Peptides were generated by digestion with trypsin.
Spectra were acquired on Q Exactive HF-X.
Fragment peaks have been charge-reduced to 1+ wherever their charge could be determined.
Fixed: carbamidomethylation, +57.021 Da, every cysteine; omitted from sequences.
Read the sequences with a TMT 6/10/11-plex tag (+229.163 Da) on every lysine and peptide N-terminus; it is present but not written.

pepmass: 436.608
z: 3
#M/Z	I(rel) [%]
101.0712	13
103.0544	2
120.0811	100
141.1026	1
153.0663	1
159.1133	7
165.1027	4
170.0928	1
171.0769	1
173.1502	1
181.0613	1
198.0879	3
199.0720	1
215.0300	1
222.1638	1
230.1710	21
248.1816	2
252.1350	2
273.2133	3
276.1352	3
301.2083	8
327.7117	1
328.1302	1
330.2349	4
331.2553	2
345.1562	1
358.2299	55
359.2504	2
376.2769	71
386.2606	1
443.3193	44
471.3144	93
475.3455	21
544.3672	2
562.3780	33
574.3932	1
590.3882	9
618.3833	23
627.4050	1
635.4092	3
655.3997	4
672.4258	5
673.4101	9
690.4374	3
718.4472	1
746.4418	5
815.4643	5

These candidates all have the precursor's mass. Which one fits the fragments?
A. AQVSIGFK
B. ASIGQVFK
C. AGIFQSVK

Best fit: C
How many b and y ions match? 2 for A, 2 for B and 9 for C.

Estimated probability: 99%
Identified fragments:
376.2769,y1
475.3455,y2
562.3780,y3
690.4374,y4
301.2083,b1
358.2299,b2
471.3144,b3
618.3833,b4
746.4418,b5
359.2504,y1-NH3
544.3672,y3-H2O
672.4258,y4-H2O
673.4101,y4-NH3
815.4643,b6-H2O
273.2133,a1
330.2349,a2
443.3193,a3
590.3882,a4
718.4472,a5
276.1352,internal FQ
101.0712,immonium Q
120.0811,immonium F
230.1710,cleaved tag